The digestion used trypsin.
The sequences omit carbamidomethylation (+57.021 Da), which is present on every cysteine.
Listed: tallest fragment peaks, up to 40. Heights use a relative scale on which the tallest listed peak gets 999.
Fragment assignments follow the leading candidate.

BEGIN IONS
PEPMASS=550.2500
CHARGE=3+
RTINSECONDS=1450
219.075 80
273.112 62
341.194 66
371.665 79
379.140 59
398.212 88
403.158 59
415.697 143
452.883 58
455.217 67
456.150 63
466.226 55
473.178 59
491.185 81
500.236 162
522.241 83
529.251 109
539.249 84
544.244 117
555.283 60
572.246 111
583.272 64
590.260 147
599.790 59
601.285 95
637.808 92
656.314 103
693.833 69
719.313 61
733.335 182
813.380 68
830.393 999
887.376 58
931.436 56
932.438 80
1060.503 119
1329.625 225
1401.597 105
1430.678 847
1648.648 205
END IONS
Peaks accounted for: 341.194 -> y3, 398.212 -> y4, 529.251 -> y5, 733.335 -> y7, 830.393 -> y8, 415.697 -> y8 2+, 931.436 -> y9, 466.226 -> y9 2+, 1329.625 -> y14, 1430.678 -> y15, 219.075 -> b2, 491.185 -> b6, 590.260 -> b7, 813.380 -> y8-NH3, 599.790 -> y12-NH3 2+, 656.314 -> y14-H2O 2+, 473.178 -> b6-H2O, 572.246 -> b7-H2O, 544.244 -> prec-H2O 3+
Peptide call: SMTGGGVQTPGFMGHGK
Chance of being right: 0.99
Molecular formula: C69H109N21O22S2 | Calculated mass: 1647.7497 Da | Intensity explained: 67% | Precursor neutral mass: 1647.728 Da | Specificity: one end was not made by the enzyme | Order not fixed by the main ion series: S1-M2, G11-F12, H15-K17